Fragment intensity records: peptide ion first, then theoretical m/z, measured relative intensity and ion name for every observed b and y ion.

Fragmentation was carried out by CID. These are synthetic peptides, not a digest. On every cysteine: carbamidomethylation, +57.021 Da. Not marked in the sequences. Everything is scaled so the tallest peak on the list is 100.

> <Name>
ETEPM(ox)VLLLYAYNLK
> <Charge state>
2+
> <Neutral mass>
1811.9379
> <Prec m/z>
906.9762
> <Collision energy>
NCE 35
|n|ProductMz|Int.|ion|
|---:|---:|---:|---:|
|1|260.197|1|y2|
|2|360.140|1|b3|
|3|374.240|4|y3|
|4|457.193|2|b4|
|5|537.303|9|y4|
|6|604.228|1|b5|
|7|605.366|1|y10(2+)|
|8|608.340|17|y5|
|9|678.883|1|y11(2+)|
|10|703.297|4|b6|
|11|727.410|100|y12(2+)|
|12|771.404|33|y6|
|13|791.931|3|y13(2+)|
|14|816.381|6|b7|
|15|842.455|1|y14(2+)|
|16|884.488|28|y7|
|17|929.465|4|b8|
|18|997.572|28|y8|
|19|1042.549|8|b9|
|20|1110.656|25|y9|
|21|1205.612|5|b10|
|22|1209.724|5|y10|
|23|1276.649|3|b11|
|24|1356.760|1|y11|
|25|1439.713|2|b12|
|26|1453.812|13|y12|
|27|1553.756|1|b13|
|28|1582.855|1|y13|
|29|1666.840|1|b14|
|30|1683.903|1|y14|

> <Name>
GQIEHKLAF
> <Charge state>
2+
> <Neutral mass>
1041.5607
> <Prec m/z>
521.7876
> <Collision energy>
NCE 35
|n|ProductMz|Int.|ion|
|---:|---:|---:|---:|
|1|166.086|8|y1|
|2|186.087|24|b2|
|3|237.123|10|y2|
|4|283.140|1|b5(2+)|
|5|299.171|8|b3|
|6|308.184|1|y5(2+)|
|7|350.207|2|y3|
|8|372.706|6|y6(2+)|
|9|403.730|12|b7(2+)|
|10|428.214|4|b4|
|11|429.248|39|y7(2+)|
|12|439.248|100|b8(2+)|
|13|478.302|15|y4|
|14|493.277|1|y8(2+)|
|15|565.273|8|b5|
|16|615.361|25|y5|
|17|693.368|18|b6|
|18|744.404|22|y6|
|19|806.452|20|b7|
|20|857.488|21|y7|
|21|877.489|7|b8|

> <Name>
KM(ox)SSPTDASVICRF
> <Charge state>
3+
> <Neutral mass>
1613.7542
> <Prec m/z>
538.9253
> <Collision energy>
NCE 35
|n|ProductMz|Int.|ion|
|---:|---:|---:|---:|
|1|166.086|5|y1|
|2|182.088|1|b3(2+)|
|3|274.131|1|b5(2+)|
|4|276.138|1|b2|
|5|298.155|11|y4(2+)|
|6|322.187|7|y2|
|7|324.655|1|b6(2+)|
|8|347.689|7|y5(2+)|
|9|363.170|1|b3|
|10|382.168|3|b7(2+)|
|11|391.205|6|y6(2+)|
|12|417.687|11|b8(2+)|
|13|426.723|2|y7(2+)|
|14|450.202|3|b4|
|15|461.203|17|b9(2+)|
|16|482.218|36|y3|
|17|484.237|13|y8(2+)|
|18|510.737|32|b10(2+)|
|19|547.254|1|b5|
|20|567.279|31|b11(2+)|
|21|583.287|1|y10(2+)|
|22|595.302|100|y4|
|23|626.803|1|y11(2+)|
|24|647.294|12|b12(2+)|
|25|648.302|6|b6|
|26|670.319|6|y12(2+)|
|27|694.370|11|y5|
|28|725.345|60|b13(2+)|
|29|743.837|19|y13(2+)|
|30|763.329|4|b7|
|31|781.403|7|y6|
|32|834.366|5|b8|
|33|852.440|1|y7|
|34|921.398|5|b9|
|35|967.467|1|y8|
|36|1020.467|6|b10|
|37|1068.514|1|y9|

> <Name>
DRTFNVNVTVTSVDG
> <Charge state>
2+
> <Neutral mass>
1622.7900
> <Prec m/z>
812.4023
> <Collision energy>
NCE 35
|n|ProductMz|Int.|ion|
|---:|---:|---:|---:|
|1|272.135|2|b2|
|2|290.135|3|y3|
|3|373.183|1|b3|
|4|377.167|5|y4|
|5|424.206|1|b7(2+)|
|6|478.214|32|y5|
|7|520.251|4|b4|
|8|524.265|3|b9(2+)|
|9|573.799|5|b10(2+)|
|10|577.283|12|y6|
|11|624.323|17|b11(2+)|
|12|634.294|7|b5|
|13|667.839|22|b12(2+)|
|14|678.330|40|y7|
|15|717.373|46|b13(2+)|
|16|733.363|37|b6|
|17|754.889|6|y14(2+)|
|18|774.886|56|b14(2+)|
|19|777.399|12|y8|
|20|847.406|9|b7|
|21|891.442|10|y9|
|22|946.474|72|b8|
|23|990.510|2|y10|
|24|1047.522|17|b9|
|25|1104.553|3|y11|
|26|1146.590|100|b10|
|27|1247.638|24|b11|
|28|1251.622|2|y12|
|29|1334.670|9|b12|
|30|1352.669|1|y13|
|31|1433.738|1|b13|

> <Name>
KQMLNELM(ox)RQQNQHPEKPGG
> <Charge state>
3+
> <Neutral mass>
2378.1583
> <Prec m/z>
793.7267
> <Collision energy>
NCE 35
|n|ProductMz|Int.|ion|
|---:|---:|---:|---:|
|1|230.114|8|y3|
|2|244.129|4|y5(2+)|
|3|251.146|2|b4(2+)|
|4|257.161|3|b2|
|5|308.168|1|b5(2+)|
|6|358.208|8|y4|
|7|361.185|1|y7(2+)|
|8|388.201|3|b3|
|9|425.214|2|y8(2+)|
|10|429.231|3|b7(2+)|
|11|482.236|2|y9(2+)|
|12|487.251|3|y5|
|13|501.285|6|b4|
|14|546.265|1|y10(2+)|
|15|580.799|3|b9(2+)|
|16|584.304|44|y6|
|17|610.294|6|y11(2+)|
|18|615.328|8|b5|
|19|644.829|6|b10(2+)|
|20|688.345|9|y12(2+)|
|21|708.858|17|b11(2+)|
|22|721.363|13|y7|
|23|761.863|70|y13(2+)|
|24|765.879|42|b12(2+)|
|25|818.405|15|y14(2+)|
|26|829.909|9|b13(2+)|
|27|849.421|1|y8|
|28|857.455|12|b7|
|29|882.926|7|y15(2+)|
|30|898.438|68|b14(2+)|
|31|946.965|7|b15(2+)|
|32|963.464|5|y9|
|33|996.489|35|y17(2+)|
|34|1004.490|2|b8|
|35|1011.486|38|b16(2+)|
|36|1062.010|64|y18(2+)|
|37|1075.533|100|b17(2+)|
|38|1091.523|6|y10|
|39|1126.039|66|y19(2+)|
|40|1152.570|1|b19(2+)|
|41|1160.591|3|b9|
|42|1219.581|2|y11|
|43|1288.650|3|b10|
|44|1375.682|1|y12|
|45|1416.709|2|b11|
|46|1522.718|1|y13|
|47|1658.810|1|b13|
|48|1795.869|1|b14|

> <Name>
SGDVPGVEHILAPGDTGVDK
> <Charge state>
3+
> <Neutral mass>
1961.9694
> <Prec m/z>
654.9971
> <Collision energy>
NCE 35
|n|ProductMz|Int.|ion|
|---:|---:|---:|---:|
|1|209.618|1|y4(2+)|
|2|260.088|92|b3|
|3|260.142|92|y5(2+)|
|4|262.140|2|y2|
|5|346.167|1|y7(2+)|
|6|359.156|87|b4|
|7|361.208|2|y3|
|8|418.230|1|y4|
|9|430.211|24|y9(2+)|
|10|439.704|1|b9(2+)|
|11|456.209|5|b5|
|12|486.753|1|y10(2+)|
|13|496.246|7|b10(2+)|
|14|513.230|1|b6|
|15|519.277|12|y5|
|16|552.788|28|b11(2+)|
|17|588.306|76|b12(2+)|
|18|611.825|3|y12(2+)|
|19|612.299|9|b7|
|20|634.304|8|y6|
|21|636.833|5|b13(2+)|
|22|691.326|9|y7|
|23|722.857|3|b15(2+)|
|24|741.341|1|b8|
|25|754.391|18|y15(2+)|
|26|773.381|1|b16(2+)|
|27|788.378|100|y8|
|28|851.426|4|b18(2+)|
|29|859.416|38|y9|
|30|878.400|7|b9|
|31|972.500|10|y10|
|32|991.484|4|b10|
|33|1085.584|1|y11|
|34|1104.568|9|b11|
|35|1175.605|27|b12|
|36|1222.643|1|y12|
|37|1351.685|1|y13|
|38|1444.707|1|b15|

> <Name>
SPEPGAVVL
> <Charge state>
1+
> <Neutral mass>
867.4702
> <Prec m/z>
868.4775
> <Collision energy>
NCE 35
|n|ProductMz|Int.|ion|
|---:|---:|---:|---:|
|1|314.135|2|b3|
|2|330.239|1|y3|
|3|411.187|1|b4|
|4|458.297|3|y5|
|5|468.209|2|b5|
|6|539.246|16|b6|
|7|555.350|100|y6|
|8|638.314|84|b7|
|9|684.393|7|y7|
|10|737.383|97|b8|
|11|781.445|2|y8|

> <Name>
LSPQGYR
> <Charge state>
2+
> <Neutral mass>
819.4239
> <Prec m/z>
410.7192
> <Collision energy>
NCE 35
|n|ProductMz|Int.|ion|
|---:|---:|---:|---:|
|1|175.119|1|y1|
|2|201.123|10|b2|
|3|262.135|1|y4(2+)|
|4|298.176|1|b3|
|5|310.661|100|y5(2+)|
|6|338.182|1|y2|
|7|354.177|3|y6(2+)|
|8|395.204|3|y3|
|9|426.235|1|b4|
|10|483.256|1|b5|
|11|523.262|1|y4|
|12|620.315|27|y5|
|13|646.320|1|b6|
|14|707.347|1|y6|

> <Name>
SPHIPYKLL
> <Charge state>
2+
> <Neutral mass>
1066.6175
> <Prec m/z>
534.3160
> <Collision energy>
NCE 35
|n|ProductMz|Int.|ion|
|---:|---:|---:|---:|
|1|185.092|1|b2|
|2|245.186|3|y2|
|3|268.676|1|y4(2+)|
|4|317.202|1|y5(2+)|
|5|322.151|2|b3|
|6|348.179|1|b6(2+)|
|7|373.281|1|y3|
|8|412.227|1|b7(2+)|
|9|435.235|6|b4|
|10|442.274|100|y7(2+)|
|11|468.769|11|b8(2+)|
|12|490.800|1|y8(2+)|
|13|633.397|25|y5|
|14|695.351|1|b6|
|15|746.481|3|y6|
|16|823.446|3|b7|
|17|883.540|1|y7|
|18|936.530|1|b8|
|19|980.593|1|y8|

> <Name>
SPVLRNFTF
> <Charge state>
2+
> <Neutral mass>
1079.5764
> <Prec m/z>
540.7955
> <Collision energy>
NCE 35
|n|ProductMz|Int.|ion|
|---:|---:|---:|---:|
|1|166.086|23|y1|
|2|185.092|7|b2|
|3|267.134|35|y2|
|4|277.176|6|b5(2+)|
|5|284.160|17|b3|
|6|334.198|1|b6(2+)|
|7|342.677|1|y5(2+)|
|8|397.245|13|b4|
|9|399.219|5|y6(2+)|
|10|407.732|8|b7(2+)|
|11|414.202|5|y3|
|12|458.256|100|b8(2+)|
|13|497.279|21|y8(2+)|
|14|528.245|4|y4|
|15|553.346|19|b5|
|16|667.389|8|b6|
|17|684.346|33|y5|
|18|797.430|43|y6|
|19|814.457|61|b7|
|20|896.499|20|y7|
|21|915.505|55|b8|

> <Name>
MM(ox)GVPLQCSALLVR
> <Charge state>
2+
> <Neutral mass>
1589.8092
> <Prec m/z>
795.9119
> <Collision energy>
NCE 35
|n|ProductMz|Int.|ion|
|---:|---:|---:|---:|
|1|274.187|1|y2|
|2|279.083|7|b2|
|3|336.105|10|b3|
|4|387.271|3|y3|
|5|435.173|19|b4|
|6|473.761|1|y8(2+)|
|7|500.355|2|y4|
|8|530.303|1|y9(2+)|
|9|532.226|1|b5|
|10|571.393|1|y5|
|11|578.829|7|y10(2+)|
|12|628.363|1|y11(2+)|
|13|645.310|1|b6|
|14|656.874|1|y12(2+)|
|15|658.425|2|y6|
|16|773.368|3|b7|
|17|818.455|4|y7|
|18|933.399|1|b8|
|19|946.514|4|y8|
|20|1020.431|1|b9|
|21|1059.598|1|y9|
|22|1091.468|1|b10|
|23|1156.651|100|y10|
|24|1204.552|3|b11|
|25|1255.719|2|y11|
|26|1312.741|4|y12|
|27|1317.636|2|b12|
|28|1416.705|3|b13|

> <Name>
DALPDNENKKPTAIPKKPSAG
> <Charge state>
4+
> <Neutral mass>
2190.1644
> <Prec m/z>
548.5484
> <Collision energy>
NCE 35
|n|ProductMz|Int.|ion|
|---:|---:|---:|---:|
|1|187.071|24|b2|
|2|228.806|1|y7(3+)|
|3|230.132|1|y5(2+)|
|4|234.108|1|y3|
|5|300.155|34|b3|
|6|323.862|1|y10(3+)|
|7|331.161|1|y4|
|8|342.706|5|y7(2+)|
|9|356.213|1|y11(3+)|
|10|397.208|1|b4|
|11|398.912|1|y12(3+)|
|12|399.248|1|y8(2+)|
|13|434.766|1|y9(2+)|
|14|441.610|1|y13(3+)|
|15|441.889|1|b12(3+)|
|16|459.256|1|y5|
|17|479.624|2|y14(3+)|
|18|499.233|1|b9(2+)|
|19|503.263|3|b14(3+)|
|20|512.235|1|b5|
|21|522.638|2|y15(3+)|
|22|533.816|7|y11(2+)|
|23|535.614|1|b15(3+)|
|24|560.653|19|y16(3+)|
|25|563.280|1|b10(2+)|
|26|587.351|1|y6|
|27|597.864|1|y12(2+)|
|28|611.807|1|b11(2+)|
|29|621.011|1|b17(3+)|
|30|626.278|5|b6|
|31|653.362|1|b18(3+)|
|32|661.911|1|y13(2+)|
|33|662.331|1|b12(2+)|
|34|669.041|100|y19(3+)|
|35|682.372|1|b19(3+)|
|36|684.404|7|y7|
|37|718.933|1|y14(2+)|
|38|754.391|2|b14(2+)|
|39|755.321|1|b7|
|40|783.454|1|y15(2+)|
|41|797.488|1|y8|
|42|840.476|1|y16(2+)|
|43|866.965|1|b16(2+)|
|44|868.525|1|y9|
|45|869.364|1|b8|
|46|931.013|1|b17(2+)|
|47|969.573|1|y10|
|48|979.539|1|b18(2+)|
|49|997.458|1|b9|
|50|1066.625|1|y11|
|51|1125.553|1|b10|
|52|1322.815|1|y13|

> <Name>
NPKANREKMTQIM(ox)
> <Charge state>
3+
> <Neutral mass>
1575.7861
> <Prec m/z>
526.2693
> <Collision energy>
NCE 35
|n|ProductMz|Int.|ion|
|---:|---:|---:|---:|
|1|166.053|25|y1|
|2|212.103|2|b2|
|3|263.143|1|b5(2+)|
|4|279.137|21|y2|
|5|340.198|1|b3|
|6|341.193|2|b6(2+)|
|7|384.193|1|y6(2+)|
|8|405.714|3|b7(2+)|
|9|407.196|3|y3|
|10|411.235|3|b4|
|11|448.714|2|y7(2+)|
|12|469.762|4|b8(2+)|
|13|508.244|8|y4|
|14|526.765|1|y8(2+)|
|15|535.282|5|b9(2+)|
|16|583.786|8|y9(2+)|
|17|585.806|7|b10(2+)|
|18|619.305|32|y10(2+)|
|19|639.284|2|y5|
|20|649.835|54|b11(2+)|
|21|681.379|3|b6|
|22|683.352|48|y11(2+)|
|23|706.377|100|b12(2+)|
|24|731.879|31|y12(2+)|
|25|767.379|1|y6|
|26|810.422|2|b7|
|27|896.422|1|y7|
|28|938.517|1|b8|
|29|1052.523|1|y8|
|30|1069.557|1|b9|
|31|1166.566|1|y9|

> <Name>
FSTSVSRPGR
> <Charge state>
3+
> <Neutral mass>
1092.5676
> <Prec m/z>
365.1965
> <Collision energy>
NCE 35
|n|ProductMz|Int.|ion|
|---:|---:|---:|---:|
|1|165.100|1|y3(2+)|
|2|175.119|1|y1|
|3|232.140|1|y2|
|4|235.108|13|b2|
|5|243.151|1|y4(2+)|
|6|286.667|2|y5(2+)|
|7|329.193|2|y3|
|8|336.155|4|b3|
|9|336.201|4|y6(2+)|
|10|379.717|17|y7(2+)|
|11|383.198|1|b7(2+)|
|12|423.187|1|b4|
|13|430.241|100|y8(2+)|
|14|460.235|1|b9(2+)|
|15|473.757|52|y9(2+)|
|16|485.294|1|y4|
|17|522.256|1|b5|
|18|572.326|1|y5|
|19|609.288|1|b6|
|20|671.395|1|y6|
|21|758.427|1|y7|
|22|765.389|1|b7|